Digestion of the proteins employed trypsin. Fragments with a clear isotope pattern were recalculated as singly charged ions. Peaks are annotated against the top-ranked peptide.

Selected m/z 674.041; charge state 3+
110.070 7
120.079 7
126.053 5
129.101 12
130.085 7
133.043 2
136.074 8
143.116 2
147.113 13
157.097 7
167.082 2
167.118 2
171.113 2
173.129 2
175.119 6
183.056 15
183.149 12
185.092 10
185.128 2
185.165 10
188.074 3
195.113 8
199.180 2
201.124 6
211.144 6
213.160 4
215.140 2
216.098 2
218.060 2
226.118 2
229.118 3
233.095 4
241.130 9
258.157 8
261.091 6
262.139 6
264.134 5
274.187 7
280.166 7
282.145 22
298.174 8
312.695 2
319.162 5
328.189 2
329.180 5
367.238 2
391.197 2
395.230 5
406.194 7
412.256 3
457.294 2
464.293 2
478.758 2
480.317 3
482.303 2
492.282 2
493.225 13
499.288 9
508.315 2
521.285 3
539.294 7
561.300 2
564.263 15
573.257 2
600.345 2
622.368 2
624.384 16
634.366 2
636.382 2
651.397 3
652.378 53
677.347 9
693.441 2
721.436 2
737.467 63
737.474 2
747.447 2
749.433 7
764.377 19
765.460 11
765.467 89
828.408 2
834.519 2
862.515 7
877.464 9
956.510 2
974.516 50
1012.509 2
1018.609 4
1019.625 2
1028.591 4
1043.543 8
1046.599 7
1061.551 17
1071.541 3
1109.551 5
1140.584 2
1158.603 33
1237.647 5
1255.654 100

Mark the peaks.
147.113	y1
262.139	y2
319.162	y3
406.194	y4
493.225	y5
564.263	y6
677.347	y7
764.377	y8
877.464	y9
974.516	y10
1061.551	y11
1158.603	y12
1255.654	y13
258.157	b2
539.294	b5
652.378	b6
765.460	b7
862.515	b8
1046.599	b10
129.101	y1-H2O
130.085	y1-NH3
956.510	y10-H2O
478.758	y10-H2O 2+
1043.543	y11-H2O
1140.584	y12-H2O
1237.647	y13-H2O
241.130	b2-NH3
521.285	b5-H2O
634.366	b6-H2O
747.447	b7-H2O
1028.591	b10-H2O
624.384	a6
737.467	a7
834.519	a8
1018.609	a10
157.097	internal PS-CO
167.082	internal PS-H2O
167.118	internal PP-CO
173.129	internal SL-CO
183.149	internal LP-CO
185.092	internal PS
185.128	internal LA
195.113	internal PP
201.124	internal SL
211.144	internal LP
264.134	internal PPS-H2O
280.166	internal PSL-H2O
282.145	internal PPS
298.174	internal PSL
395.230	internal PPSL
492.282	internal PPSPL
508.315	internal PPSLL

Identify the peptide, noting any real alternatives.
TRPPSLLPPSPLSLASSGDK
Match confidence: 0.99
Alternative assignments: nothing close

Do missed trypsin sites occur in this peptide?
There are none.

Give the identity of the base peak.
You are looking at y13 at m/z 1255.654, which corresponds to the last 13 residues (PPSPLSLASSGDK), charge 1+.

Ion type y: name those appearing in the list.
y1, y2, y3, y4, y5, y6, y7, y8, y9, y10, y11, y12 and y13.

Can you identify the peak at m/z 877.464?
m/z 877.464 is assigned as y9, that is, the last 9 residues (LSLASSGDK), charge 1+.